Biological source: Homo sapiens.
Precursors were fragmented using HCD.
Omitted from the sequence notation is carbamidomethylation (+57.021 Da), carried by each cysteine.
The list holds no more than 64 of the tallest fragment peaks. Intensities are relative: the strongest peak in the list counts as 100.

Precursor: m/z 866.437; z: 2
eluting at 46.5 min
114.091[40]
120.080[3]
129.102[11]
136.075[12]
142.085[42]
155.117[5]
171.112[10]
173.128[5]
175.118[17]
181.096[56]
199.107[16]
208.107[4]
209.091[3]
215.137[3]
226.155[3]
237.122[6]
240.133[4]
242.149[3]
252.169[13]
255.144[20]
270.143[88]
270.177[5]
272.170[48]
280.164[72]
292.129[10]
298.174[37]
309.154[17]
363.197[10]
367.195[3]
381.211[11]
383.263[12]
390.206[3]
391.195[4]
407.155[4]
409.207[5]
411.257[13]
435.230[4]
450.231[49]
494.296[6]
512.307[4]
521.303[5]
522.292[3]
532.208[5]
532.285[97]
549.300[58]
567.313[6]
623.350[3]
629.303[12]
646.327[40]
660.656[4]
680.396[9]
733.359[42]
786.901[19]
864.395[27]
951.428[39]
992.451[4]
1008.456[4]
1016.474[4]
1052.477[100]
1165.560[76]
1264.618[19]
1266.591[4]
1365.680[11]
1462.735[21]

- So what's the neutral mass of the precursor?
  Using (m/z − 1.00728) × 2, the mass is 1730.859 Da.

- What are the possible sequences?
  (ac)-VQPTVITSMSNPYPR (99%)

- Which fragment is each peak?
  175.12	y_1
272.17	y_2
435.23	y_3
532.29	y_4
646.33	y_5
733.36	y_6
864.40	y_7
951.43	y_8
1052.48	y_9
1165.56	y_10
1264.62	y_11
1365.68	y_12
1462.74	y_13
142.09	b_1
270.14	b_2
367.20	b_3
567.31	b_5
680.40	b_6
255.14	y_2-NH3
629.30	y_5-NH3
450.23	b_4-H2O
549.30	b_5-H2O
114.09	a_1
242.15	a_2
171.11	internal PT-CO
181.10	internal PT-H2O
199.11	internal PT
215.14	internal IT
280.16	internal PTV-H2O
298.17	internal PTV
407.16	internal TSMS
411.26	internal PTVI
512.31	internal PTVIT
136.08	Imm-Y

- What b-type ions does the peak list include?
  b1, b2, b3, b5 and b6.

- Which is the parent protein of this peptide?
  Fos-related antigen 2 (FOSL2, P15408), residues 64 to 78.